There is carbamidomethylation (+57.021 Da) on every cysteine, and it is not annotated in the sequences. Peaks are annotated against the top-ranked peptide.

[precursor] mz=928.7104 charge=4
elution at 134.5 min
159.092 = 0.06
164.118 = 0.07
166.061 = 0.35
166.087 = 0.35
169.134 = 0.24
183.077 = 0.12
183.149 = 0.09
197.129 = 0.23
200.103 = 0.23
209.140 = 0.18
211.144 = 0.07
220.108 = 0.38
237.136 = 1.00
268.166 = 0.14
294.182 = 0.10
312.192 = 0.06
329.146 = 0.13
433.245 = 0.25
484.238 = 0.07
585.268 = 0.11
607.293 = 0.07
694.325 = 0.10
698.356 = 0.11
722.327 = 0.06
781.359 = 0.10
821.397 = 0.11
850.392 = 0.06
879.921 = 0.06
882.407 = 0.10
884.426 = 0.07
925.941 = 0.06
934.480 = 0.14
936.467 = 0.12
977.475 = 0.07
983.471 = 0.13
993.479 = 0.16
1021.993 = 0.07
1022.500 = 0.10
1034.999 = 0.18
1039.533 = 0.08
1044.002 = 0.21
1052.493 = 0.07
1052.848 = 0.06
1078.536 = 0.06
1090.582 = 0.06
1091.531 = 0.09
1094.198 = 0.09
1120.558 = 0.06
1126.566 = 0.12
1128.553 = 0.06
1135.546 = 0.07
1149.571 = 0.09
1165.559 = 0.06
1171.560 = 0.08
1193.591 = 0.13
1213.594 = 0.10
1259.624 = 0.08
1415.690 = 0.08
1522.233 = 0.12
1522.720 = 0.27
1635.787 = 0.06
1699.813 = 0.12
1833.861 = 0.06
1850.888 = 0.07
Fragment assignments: 166.087 -> y1, 433.245 -> y4, 1039.533 -> y10, 1126.566 -> y11, 1213.594 -> y12, 1415.690 -> y14, 237.136 -> b2, 722.327 -> b6, 821.397 -> b7, 934.480 -> b8, 1120.558 -> b9, 879.921 -> b15++, 936.467 -> b16++, 993.479 -> b17++, 1044.002 -> b18++, 1022.500 -> y10-NH3, 209.140 -> a2, 169.134 -> internal PV-CO, 183.149 -> internal PL-CO, 197.129 -> internal PV, 211.144 -> internal PL, 268.166 -> internal PVA, 294.182 -> internal TPL-H2O, 312.192 -> internal TPL, 585.268 -> internal PDLCV, 698.356 -> internal PDLCVI, 159.092 -> imm(W)
Matches:
#1 VHPDLCVIWVDAHTDINTPLTTSSGNLHGQPVAF, 90%
Precursor mass error: -0.7 ppm | Matched intensity: 52% | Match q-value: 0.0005 | Taxon: Rattus norvegicus | Specificity: one end was not made by the enzyme

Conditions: The sample analysed here came from Rattus norvegicus. Conditions of this sample: strain: Sprague-Dawley; material: liver; treatment: disulfiram; dose: 100 mg/kg body weight; medium: standard diet; time: 12 weeks. Cleavage enzyme: trypsin. The spectra come from Q Exactive, and fragmentation was by HCD.